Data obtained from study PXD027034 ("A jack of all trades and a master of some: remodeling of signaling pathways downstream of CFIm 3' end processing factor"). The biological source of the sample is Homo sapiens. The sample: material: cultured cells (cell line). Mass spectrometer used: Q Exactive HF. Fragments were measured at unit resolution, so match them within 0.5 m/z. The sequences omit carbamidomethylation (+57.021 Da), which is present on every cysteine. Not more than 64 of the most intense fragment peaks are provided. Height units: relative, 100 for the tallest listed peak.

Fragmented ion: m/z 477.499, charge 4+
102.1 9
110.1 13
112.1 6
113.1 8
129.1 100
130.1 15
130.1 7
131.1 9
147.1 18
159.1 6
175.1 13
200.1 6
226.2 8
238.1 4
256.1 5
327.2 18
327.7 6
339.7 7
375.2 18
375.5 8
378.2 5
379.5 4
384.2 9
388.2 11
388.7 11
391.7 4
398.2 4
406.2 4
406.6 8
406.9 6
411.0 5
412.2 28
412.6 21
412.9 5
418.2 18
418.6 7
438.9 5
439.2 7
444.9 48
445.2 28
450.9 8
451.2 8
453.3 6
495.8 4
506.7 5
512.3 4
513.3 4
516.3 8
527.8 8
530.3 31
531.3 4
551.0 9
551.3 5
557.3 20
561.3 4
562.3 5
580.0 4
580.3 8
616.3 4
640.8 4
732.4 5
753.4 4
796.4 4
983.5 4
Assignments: none
Best hit: no peptide assigned